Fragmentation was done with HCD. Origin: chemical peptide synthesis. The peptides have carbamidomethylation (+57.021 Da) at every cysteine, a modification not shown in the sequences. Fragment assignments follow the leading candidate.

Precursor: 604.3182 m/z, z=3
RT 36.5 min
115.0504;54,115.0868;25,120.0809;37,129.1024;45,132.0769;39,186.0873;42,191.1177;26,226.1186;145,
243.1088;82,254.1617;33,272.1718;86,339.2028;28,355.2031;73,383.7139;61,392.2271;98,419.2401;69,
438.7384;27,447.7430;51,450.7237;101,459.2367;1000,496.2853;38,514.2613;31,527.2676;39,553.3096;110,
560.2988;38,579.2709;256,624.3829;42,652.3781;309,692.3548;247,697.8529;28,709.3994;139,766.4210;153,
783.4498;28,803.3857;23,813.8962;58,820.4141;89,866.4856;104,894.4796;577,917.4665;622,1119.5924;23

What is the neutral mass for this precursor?
The m/z less the proton mass (1.00728), all multiplied by 3, is 1809.933 Da.

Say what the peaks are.
mz,ion
459.2367,y7++
917.4665,y7+
894.4796,b9+
652.3781,b6+
579.2709,y4+
692.3548,y5+
766.4210,b8+
226.1186,internal QP
709.3994,b7+
553.3096,b5+
866.4856,a9+
450.7237,y7-NH3++
820.4141,y6+
272.1718,y2+
243.1088,internal GGQ
355.2031,b7++
419.2401,y3+
383.7139,b8++
115.0504,internal GG
447.7430,b9++
624.3829,a6+
186.0873,internal GQ
560.2988,b11++
496.2853,b4+
120.0809,immonium F
254.1617,b2+
339.2028,internal PQI
438.7384,b9-H2O++
803.3857,y6-NH3+
1119.5924,b11+

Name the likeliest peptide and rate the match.
1. RPEIGVGGQPQICFPR 99%

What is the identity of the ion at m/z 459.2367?
The peak at m/z 459.2367 is assigned to y7++, which represents the last 7 residues (PQICFPR), charge 2+.